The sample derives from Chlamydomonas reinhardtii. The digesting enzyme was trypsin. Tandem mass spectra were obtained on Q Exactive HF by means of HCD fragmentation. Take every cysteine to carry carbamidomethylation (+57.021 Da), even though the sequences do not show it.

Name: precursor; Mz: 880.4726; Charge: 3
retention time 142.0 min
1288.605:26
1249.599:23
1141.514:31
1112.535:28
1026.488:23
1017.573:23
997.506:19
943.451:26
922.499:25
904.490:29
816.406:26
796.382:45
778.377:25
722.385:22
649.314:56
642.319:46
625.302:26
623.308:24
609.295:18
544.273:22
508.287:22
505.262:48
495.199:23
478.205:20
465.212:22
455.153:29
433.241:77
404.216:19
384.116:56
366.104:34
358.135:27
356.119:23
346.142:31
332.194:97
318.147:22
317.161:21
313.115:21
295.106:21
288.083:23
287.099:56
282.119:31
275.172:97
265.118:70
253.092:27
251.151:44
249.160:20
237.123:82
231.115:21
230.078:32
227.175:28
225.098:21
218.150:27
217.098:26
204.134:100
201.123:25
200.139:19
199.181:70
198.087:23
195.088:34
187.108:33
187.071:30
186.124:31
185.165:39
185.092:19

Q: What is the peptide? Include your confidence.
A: LLDGHSVISLLELHDNQIHTEGAK (prob. 0.99)

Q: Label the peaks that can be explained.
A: a2 at 199.181 | y2-H2O at 200.139 | y2-NH3 at 201.123 | y2 at 218.150 | b2 at 227.175 | y3 at 275.172 | GHS internal at 282.119 | DNQ internal at 358.135 | y4 at 404.216 | y5 at 505.262 | b6 at 623.308 | y11^2 at 625.302 | y6 at 642.319 | b7 at 722.385 | b9-H2O at 904.490 | b9 at 922.499 | y9 at 997.506 | b10-H2O at 1017.573 | y10 at 1112.535 | y11 at 1249.599

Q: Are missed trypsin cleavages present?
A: No.